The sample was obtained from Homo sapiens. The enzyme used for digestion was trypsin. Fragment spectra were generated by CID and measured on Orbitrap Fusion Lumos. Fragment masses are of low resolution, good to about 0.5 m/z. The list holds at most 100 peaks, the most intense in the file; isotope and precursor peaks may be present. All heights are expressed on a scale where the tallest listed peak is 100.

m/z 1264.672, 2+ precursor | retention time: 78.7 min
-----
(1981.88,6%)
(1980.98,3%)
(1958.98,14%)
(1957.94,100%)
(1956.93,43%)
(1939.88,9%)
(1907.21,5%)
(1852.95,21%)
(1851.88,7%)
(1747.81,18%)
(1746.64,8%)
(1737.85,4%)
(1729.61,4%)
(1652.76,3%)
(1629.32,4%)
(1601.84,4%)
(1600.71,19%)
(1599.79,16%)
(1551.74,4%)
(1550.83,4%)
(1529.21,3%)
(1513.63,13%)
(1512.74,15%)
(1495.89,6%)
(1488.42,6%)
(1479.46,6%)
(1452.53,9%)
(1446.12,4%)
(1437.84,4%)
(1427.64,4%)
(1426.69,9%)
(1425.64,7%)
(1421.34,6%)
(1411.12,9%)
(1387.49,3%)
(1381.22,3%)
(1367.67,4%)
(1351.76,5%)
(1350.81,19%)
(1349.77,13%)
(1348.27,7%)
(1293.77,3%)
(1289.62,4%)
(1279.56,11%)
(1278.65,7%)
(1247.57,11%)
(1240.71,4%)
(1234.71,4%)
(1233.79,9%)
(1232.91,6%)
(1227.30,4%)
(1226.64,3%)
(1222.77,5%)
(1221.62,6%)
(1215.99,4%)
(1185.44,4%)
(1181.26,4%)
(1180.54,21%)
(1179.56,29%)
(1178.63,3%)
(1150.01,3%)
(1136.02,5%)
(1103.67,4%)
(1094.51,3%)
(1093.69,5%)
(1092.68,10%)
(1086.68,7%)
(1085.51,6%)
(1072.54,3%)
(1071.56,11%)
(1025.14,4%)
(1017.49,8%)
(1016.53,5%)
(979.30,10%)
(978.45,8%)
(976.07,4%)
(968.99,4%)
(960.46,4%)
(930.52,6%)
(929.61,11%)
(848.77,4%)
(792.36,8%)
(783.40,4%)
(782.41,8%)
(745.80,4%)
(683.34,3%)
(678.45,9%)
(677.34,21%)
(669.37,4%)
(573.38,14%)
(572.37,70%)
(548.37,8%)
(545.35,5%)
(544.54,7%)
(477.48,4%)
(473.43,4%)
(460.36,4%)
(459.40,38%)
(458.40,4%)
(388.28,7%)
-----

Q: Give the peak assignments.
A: y3 = 548.37, y4 = 677.34, y5 = 792.36, y6 = 978.45, y7 = 1092.68, y8 = 1179.56, y9 = 1278.65, y10 = 1425.64, y11 = 1512.74, y12 = 1599.79, y15 = 1956.93, y15++ = 979.30, y17++ = 1071.56, b2 = 388.28, b3 = 459.40, b4 = 572.37, b5 = 669.37, b6 = 782.41, b7 = 929.61, b8 = 1016.53, b9 = 1103.67, b11 = 1349.77, b13 = 1550.83, b15 = 1851.88, b16 = 1980.98, y6-H2O = 960.46, y15-NH3 = 1939.88, b4 13C = 573.38, y4 13C = 678.45, b6 13C = 783.40, y7 13C = 1093.69, y8 13C = 1180.54, y11 13C = 1513.63, b13 13C = 1551.74, y12 13C = 1600.71

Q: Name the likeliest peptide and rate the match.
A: {"(tmt)-SAALPIFSSFVSNWDEATK(tmt)": "99%"}

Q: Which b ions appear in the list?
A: b2, b3, b4, b5, b6, b7, b8, b9, b11, b13, b15 and b16.

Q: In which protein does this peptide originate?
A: Ribosomal L1 domain-containing protein 1 (RSL1D1, O76021), residues 258 to 276.

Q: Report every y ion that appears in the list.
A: y3, y4, y5, y6, y7, y8, y9, y10, y11, y12, y15 and y17.

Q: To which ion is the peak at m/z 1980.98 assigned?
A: What appears at m/z 1980.98 is b16, namely the first 16 residues (SAALPIFSSFVSNWDE), charge 1+.